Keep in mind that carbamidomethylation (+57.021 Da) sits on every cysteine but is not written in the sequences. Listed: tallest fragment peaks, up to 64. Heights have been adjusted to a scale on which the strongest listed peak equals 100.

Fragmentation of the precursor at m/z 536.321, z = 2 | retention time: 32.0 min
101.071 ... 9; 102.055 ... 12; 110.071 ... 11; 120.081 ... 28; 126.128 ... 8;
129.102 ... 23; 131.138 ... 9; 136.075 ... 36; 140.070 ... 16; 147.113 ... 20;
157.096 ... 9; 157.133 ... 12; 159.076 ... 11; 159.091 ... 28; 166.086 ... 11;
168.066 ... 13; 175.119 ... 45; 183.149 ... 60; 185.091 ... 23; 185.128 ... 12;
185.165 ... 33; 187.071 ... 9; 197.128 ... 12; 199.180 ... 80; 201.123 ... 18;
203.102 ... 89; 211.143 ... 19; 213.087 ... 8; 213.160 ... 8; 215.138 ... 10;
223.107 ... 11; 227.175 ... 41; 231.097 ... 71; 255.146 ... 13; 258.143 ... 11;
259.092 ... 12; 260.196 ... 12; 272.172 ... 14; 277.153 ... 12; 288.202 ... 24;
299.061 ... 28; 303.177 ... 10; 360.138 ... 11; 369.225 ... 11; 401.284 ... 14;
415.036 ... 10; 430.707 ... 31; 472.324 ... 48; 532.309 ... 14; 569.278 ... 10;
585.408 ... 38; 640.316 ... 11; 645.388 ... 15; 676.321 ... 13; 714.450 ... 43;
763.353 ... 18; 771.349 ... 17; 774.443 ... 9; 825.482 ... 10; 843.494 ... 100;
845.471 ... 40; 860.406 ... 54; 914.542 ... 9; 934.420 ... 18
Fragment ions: 147.113 = y_1+, 532.309 = y_5+, 645.388 = y_6+, 774.443 = y_7+, 845.471 = y_8+, 227.175 = b_2+, 129.102 = y_1-H2O+, 258.143 = y_2-NH3+, 199.180 = a_2+, 101.071 = imm Q, 102.055 = imm E
Likeliest peptide: LLAELGSIQK (90%)
PTMs: none | Chemical formula: C48H86N12O15 | Cleavages seen: 5 of 9 | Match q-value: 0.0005 | Neutral mass: 1070.627 Da
Apparently also in the isolation window: TEEEIALLR/2 at m/z 537.30, with 175.119 = y_1+, 231.097 = b_2+, 288.202 = y_2+, 360.138 = b_3+, 401.284 = y_3+, 472.324 = y_4+, 585.408 = y_5+, 714.450 = y_6+, 843.494 = y_7+

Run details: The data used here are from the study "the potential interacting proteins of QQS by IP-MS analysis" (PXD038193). Sampled organism(s): Arabidopsis thaliana. Sample conditions: material: anthers; time: flower stage 12-15; genotype: wild type; extract: anti-FLAG immunoprecipitation. enzyme=trypsin. Instrument used: LTQ. Fragmentation used: HCD.